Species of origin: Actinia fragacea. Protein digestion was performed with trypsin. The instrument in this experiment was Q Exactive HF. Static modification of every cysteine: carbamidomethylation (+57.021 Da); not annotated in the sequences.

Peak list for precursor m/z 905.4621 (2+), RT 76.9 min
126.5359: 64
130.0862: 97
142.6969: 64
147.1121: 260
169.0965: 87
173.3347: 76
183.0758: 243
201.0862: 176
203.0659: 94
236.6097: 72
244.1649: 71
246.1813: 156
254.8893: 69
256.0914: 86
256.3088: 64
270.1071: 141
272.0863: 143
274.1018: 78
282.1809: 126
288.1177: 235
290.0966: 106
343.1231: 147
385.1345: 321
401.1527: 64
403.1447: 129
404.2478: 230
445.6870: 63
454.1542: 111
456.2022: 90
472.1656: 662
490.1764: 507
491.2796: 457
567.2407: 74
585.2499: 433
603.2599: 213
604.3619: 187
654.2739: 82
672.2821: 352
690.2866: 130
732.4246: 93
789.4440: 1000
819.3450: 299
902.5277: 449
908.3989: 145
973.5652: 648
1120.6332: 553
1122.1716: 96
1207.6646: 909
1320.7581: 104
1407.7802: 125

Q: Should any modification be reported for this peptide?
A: Yes, it is modified: acetylation on the N-terminus.

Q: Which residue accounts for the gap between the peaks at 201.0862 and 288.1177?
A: Here the gap is 87.0315, a match for serine (S) with its residue mass of 87.0320.

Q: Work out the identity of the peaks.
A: [(147.11, "y1 +K"), (246.18, "y2 +V"), (404.25, "y4 +SA"), (491.28, "y5 +S"), (604.36, "y6 +I"), (732.42, "y7 +Q"), (789.44, "y8 +G"), (902.53, "y9 +L"), (973.57, "y10 +A"), (1120.63, "y11 +F"), (1207.66, "y12 +S"), (1320.76, "y13 +L"), (1407.78, "y14 +S"), (201.09, "b2 +(ac)-SA"), (288.12, "b3 +S"), (403.14, "b4 +D"), (490.18, "b5 +S"), (603.26, "b6 +L"), (690.29, "b7 +S"), (908.40, "b9 +FA"), (130.09, "y1-NH3"), (183.08, "b2-H2O"), (270.11, "b3-H2O"), (385.13, "b4-H2O"), (472.17, "b5-H2O"), (585.25, "b6-H2O"), (672.28, "b7-H2O"), (819.35, "b8-H2O"), (203.07, "internal-SD"), (256.09, "internal-ASD-H2O"), (272.09, "internal-SDS-H2O"), (274.10, "internal-ASD"), (290.10, "internal-SDS")]

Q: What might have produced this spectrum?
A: {"(ac)-SASDSLSFALGQISSAVK": 0.99}

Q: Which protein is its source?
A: CCR4-NOT transcription complex subunit 1 (LOC116294578, A0A6P8HR61, Actinia tenebrosa), residues 2 to 19.

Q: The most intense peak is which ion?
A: Ion y8 is the peak at m/z 789.4440: the last 8 residues (GQISSAVK), charge 1+.

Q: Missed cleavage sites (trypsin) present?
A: There are none.

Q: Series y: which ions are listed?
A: y1, y2, y4, y5, y6, y7, y8, y9, y10, y11, y12, y13 and y14.